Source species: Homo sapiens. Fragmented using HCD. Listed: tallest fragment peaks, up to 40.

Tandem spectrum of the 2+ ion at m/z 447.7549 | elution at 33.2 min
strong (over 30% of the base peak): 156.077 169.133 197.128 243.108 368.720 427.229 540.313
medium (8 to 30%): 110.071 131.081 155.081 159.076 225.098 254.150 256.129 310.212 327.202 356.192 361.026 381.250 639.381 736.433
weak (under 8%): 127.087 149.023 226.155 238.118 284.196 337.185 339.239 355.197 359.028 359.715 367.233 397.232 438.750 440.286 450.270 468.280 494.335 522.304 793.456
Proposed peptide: TGPVLAISH
Est. probability: 0.99
PTMs: none | Molecular formula: C40H67N11O12 | Calculated monoisotopic mass: 893.4971 Da | Matched intensity: 94% | Cleavages seen: 8 of 8 | Source protein: Uridine phosphorylase 2 (UPP2, O95045) | Protein positions: 106-114 | Neutral mass: 893.495 Da
Fragment matches:
immonium H: 110.071
GP-CO internal: 127.087
a2: 131.081
GP internal: 155.081
y1: 156.077
b2: 159.076
PV-CO internal: 169.133
PV internal: 197.128
y2-H2O: 225.098
b3-H2O: 238.118
y2: 243.108
GPV internal: 254.150
b3: 256.129
VLA internal: 284.196
PVL internal: 310.212
a4: 327.202
b4-H2O: 337.185
b4: 355.197
y3: 356.192
y7-H2O++: 359.715
GPVL internal: 367.233
y7++: 368.720
PVLA internal: 381.250
y8++: 397.232
y4: 427.229
p-H2O++: 438.750
a5: 440.286
b5-H2O: 450.270
b5: 468.280
PVLAI internal: 494.335
y5-H2O: 522.304
y5: 540.313
y6: 639.381
y7: 736.433
y8: 793.456